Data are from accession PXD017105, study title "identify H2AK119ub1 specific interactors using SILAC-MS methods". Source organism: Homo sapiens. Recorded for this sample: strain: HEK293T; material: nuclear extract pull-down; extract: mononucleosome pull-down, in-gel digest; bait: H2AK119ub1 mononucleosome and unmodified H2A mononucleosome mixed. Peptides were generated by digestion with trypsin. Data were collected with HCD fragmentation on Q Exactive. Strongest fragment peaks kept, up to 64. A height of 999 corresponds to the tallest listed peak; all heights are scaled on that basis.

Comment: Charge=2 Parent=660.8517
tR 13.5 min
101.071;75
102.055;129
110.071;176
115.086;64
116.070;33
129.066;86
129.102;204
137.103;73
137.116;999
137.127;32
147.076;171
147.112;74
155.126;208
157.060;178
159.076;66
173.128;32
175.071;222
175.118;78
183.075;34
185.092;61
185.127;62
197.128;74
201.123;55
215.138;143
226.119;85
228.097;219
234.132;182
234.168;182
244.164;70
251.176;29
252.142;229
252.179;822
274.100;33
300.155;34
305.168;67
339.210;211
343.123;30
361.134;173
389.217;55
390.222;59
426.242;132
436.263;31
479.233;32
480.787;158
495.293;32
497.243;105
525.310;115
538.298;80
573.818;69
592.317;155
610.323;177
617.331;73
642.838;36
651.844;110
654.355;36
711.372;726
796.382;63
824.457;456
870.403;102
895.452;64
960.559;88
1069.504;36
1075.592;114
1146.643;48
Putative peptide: SSADK(+8.01)IGEVSSPK(+8.01)
Reliability: 99%
Calculated monoisotopic mass: 1319.6904 Da
Precursor error: -1.1 ppm
Intensity explained: 76%
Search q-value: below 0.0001
Peak annotations: 155.126 (y1 +K(+8.01)) | 252.179 (y2 +P) | 339.210 (y3 +S) | 426.242 (y4 +S) | 525.310 (y5 +V) | 654.355 (y6 +E) | 711.372 (y7 +G) | 824.457 (y8 +I) | 960.559 (y9 +K(+8.01)) | 480.787 (y9^2) | 1075.592 (y10 +D) | 538.298 (y10^2) | 573.818 (y11^2 +A) | 617.331 (y12^2 +S) | 175.071 (b2 +SS) | 361.134 (b4 +AD) | 497.243 (b5 +K(+8.01)) | 610.323 (b6 +I) | 796.382 (b8 +GE) | 895.452 (b9 +V) | 137.116 (y1-H2O) | 234.168 (y2-H2O) | 157.060 (b2-H2O) | 228.097 (b3-H2O) | 343.123 (b4-H2O) | 479.233 (b5-H2O) | 592.317 (b6-H2O) | 147.076 (a2) | 651.844 (parent-H2O^2) | 159.076 (internal SA) | 185.092 (internal SP) | 252.142 (internal DK(+8.01)) | 274.100 (internal SAD) | 300.155 (internal IGE) | 436.263 (internal ADK(+8.01)I) | 102.055 (E immonium)